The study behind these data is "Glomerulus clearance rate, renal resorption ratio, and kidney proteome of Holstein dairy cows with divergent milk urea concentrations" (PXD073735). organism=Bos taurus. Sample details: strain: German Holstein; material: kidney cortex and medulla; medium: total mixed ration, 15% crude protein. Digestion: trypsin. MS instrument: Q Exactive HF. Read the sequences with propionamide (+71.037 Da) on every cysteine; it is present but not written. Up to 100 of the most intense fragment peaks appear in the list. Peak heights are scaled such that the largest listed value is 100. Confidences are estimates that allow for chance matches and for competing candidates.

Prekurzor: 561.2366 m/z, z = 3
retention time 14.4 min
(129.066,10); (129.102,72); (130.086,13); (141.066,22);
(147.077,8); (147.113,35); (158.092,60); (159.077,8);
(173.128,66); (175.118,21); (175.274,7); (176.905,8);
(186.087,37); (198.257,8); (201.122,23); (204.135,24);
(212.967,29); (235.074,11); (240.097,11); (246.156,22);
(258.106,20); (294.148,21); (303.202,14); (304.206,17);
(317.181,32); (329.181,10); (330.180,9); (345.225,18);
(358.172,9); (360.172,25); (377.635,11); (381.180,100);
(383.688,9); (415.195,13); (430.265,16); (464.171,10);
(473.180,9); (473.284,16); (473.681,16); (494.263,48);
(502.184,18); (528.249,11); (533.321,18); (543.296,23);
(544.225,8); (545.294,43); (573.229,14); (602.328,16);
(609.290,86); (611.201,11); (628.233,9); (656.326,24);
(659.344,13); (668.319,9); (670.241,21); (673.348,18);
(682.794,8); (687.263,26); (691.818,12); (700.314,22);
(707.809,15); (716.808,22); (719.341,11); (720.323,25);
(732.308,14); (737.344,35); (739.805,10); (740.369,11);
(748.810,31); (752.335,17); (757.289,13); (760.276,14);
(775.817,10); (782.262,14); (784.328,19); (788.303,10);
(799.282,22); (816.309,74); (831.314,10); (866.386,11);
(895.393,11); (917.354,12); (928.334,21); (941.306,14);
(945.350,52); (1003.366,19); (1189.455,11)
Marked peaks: 147.113 (y(1) +K), 294.148 (y(2) +M[+15.9949]), 381.180 (y(3) +S), 494.263 (y(4) +I), 609.290 (y(5) +D), 737.344 (y(6) +Q), 866.386 (y(7) +E), 748.810 (y(12)^2), 784.328 (y(13)^2 +A), 186.087 (b(2) +NA), 687.263 (b(6)), 816.309 (b(7) +E), 945.350 (b(8) +E), 473.180 (b(8)^2), 129.102 (y(1)-H2O), 130.086 (y(1)-NH3), 317.181 (y(3)-CH4SO), 430.265 (y(4)-CH4SO), 545.294 (y(5)-CH4SO), 673.348 (y(6)-CH4SO), 719.341 (y(6)-H2O), 720.323 (y(6)-NH3), 360.172 (y(6)-H2O^2), 716.808 (y(12)-CH4SO^2), 739.805 (y(12)-H2O^2), 775.817 (y(13)-NH3^2), 670.241 (b(6)-NH3), 799.282 (b(7)-NH3), 928.334 (b(8)-NH3), 464.171 (b(8)-H2O^2), 158.092 (a(2)), 917.354 (a(8)), 173.128 (int. IS-CO), 201.122 (int. IS), 235.074 (int. SM[+15.9949]), 240.097 (int. EQ-H2O), 258.106 (int. EQ)
Best candidate: NADRDDEEQDISM[+15.9949]K
Match probability: 99%
Modifications: oxidation on M13
Molecular formula: C64H104N20O31S
Calculated mass: 1680.6897 Da
Intensity explained: 62%
Bonds covered: 10 of 13
Source protein: Kinesin family member 13B (KIF13B, A0A3Q1NM85)
Observed mass: 1680.688 Da